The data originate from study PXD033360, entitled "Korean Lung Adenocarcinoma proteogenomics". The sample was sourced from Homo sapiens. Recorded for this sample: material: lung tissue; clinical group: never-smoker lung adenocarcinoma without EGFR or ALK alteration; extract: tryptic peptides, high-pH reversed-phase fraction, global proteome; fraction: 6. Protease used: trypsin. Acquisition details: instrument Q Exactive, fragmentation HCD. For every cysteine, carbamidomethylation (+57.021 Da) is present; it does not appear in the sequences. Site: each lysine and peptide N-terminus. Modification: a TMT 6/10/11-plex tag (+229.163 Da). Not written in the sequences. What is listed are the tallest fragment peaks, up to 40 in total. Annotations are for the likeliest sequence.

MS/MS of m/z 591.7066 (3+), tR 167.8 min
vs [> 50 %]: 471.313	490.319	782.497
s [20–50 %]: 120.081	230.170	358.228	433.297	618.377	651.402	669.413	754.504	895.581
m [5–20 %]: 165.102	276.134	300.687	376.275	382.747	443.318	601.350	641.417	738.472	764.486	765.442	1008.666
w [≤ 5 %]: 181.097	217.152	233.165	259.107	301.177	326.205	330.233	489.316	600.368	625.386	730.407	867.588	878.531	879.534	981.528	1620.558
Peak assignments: y1+ +K = 376.275, y2+ +G = 433.297, y2++ = 217.152, y3+ +G = 490.319, y4+ +Q = 618.377, y5+ +F = 765.442, y6+ +L = 878.531, b1+ +Q = 358.228, b2+ +L = 471.313, b4+ +PT = 669.413, b5+ +L = 782.497, b6+ +I = 895.581, b7+ +L = 1008.666, y4-H2O+ = 600.368, y4-NH3+ = 601.350, y4-NH3++ = 301.177, b4-H2O+ = 651.402, b5-H2O+ = 764.486, a1+ = 330.233, a2+ = 443.318, a4+ = 641.417, a5+ = 754.504, a6+ = 867.588, internal FQ = 276.134, imm. F = 120.081, cleaved tag = 230.170, y6+ isotope = 879.534
Candidates, best first:
  QLPTLILFQGGK | 0.99
Formula: C78[13C]8H143N17[15N]2O20; Mass error: +0.8 ppm; Share of listed intensity explained: 92%; Measured neutral mass: 1772.098 Da; Residues the ladder does not order: P3-T4